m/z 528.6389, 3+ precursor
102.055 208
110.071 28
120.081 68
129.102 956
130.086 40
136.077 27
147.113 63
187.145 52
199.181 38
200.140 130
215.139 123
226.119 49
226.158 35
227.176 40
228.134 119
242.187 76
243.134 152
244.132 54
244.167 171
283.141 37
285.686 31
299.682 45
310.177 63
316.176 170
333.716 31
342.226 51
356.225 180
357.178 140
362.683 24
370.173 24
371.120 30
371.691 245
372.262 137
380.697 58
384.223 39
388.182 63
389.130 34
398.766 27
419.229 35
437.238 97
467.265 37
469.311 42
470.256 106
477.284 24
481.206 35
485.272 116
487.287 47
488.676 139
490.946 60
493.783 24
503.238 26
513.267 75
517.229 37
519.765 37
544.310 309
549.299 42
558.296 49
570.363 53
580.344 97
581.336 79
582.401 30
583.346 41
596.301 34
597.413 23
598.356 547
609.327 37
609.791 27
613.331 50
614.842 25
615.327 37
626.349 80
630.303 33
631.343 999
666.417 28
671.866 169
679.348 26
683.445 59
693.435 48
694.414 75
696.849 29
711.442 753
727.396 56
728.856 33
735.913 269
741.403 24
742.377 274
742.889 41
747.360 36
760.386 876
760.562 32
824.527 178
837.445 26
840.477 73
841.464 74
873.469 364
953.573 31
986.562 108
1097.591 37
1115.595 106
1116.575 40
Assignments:
147.113  y1 +K
244.167  y2 +P
372.262  y3 +K
487.287  y4 +D
544.310  y5 +G
631.343  y6 +S
316.176  y6^2
760.386  y7 +E
380.697  y7^2
873.469  y8 +L
437.238  y8^2
986.562  y9 +I
493.783  y9^2
1115.595  y10 +E
558.296  y10^2
614.842  y11^2 +I
671.866  y12^2 +N
735.913  y13^2 +K
490.946  y13^3
242.187  b2 +IK
469.311  b4 +NI
598.356  b5 +E
299.682  b5^2
711.442  b6 +I
824.527  b7 +L
953.573  b8 +E
477.284  b8^2
129.102  y1-H2O
130.086  y1-NH3
613.331  y6-H2O
742.377  y7-H2O
371.691  y7-H2O^2
485.272  y9-NH3^2
1097.591  y10-H2O
549.299  y10-H2O^2
727.396  y13-NH3^2
226.158  b4-H2O^2
580.344  b5-H2O
581.336  b5-NH3
693.435  b6-H2O
694.414  b6-NH3
570.363  a5
683.445  a6
199.181  internal IL-CO
200.140  internal NI-CO
215.139  internal IE-CO
227.176  internal IL
228.134  internal NI
243.134  internal IE
244.132  internal DK
357.178  internal NIE
388.182  internal SGDK
389.130  internal ESGD
102.055  imm. E
Candidates, best first: {"IKNIEILESGDKPK": "almost certain"}
Mods: none
Elemental formula: C70H122N18O23
Calculated mass: 1582.8930 Da
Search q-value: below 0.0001
Species: Methanococcus maripaludis
Precursor neutral mass: 1582.895 Da
Stretches of unproven order: none

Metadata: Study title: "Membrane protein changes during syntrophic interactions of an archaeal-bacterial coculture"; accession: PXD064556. The study's record names Nitratidesulfovibrio vulgaris str. Hildenborough and Methanococcus maripaludis S2. Recorded for this sample: treatment: monoculture; material: whole cells; medium: CCMA medium, anaerobic, 37 °C; time: stationary phase. Cleavage enzyme: trypsin. Acquired on Orbitrap Exploris 480 with HCD.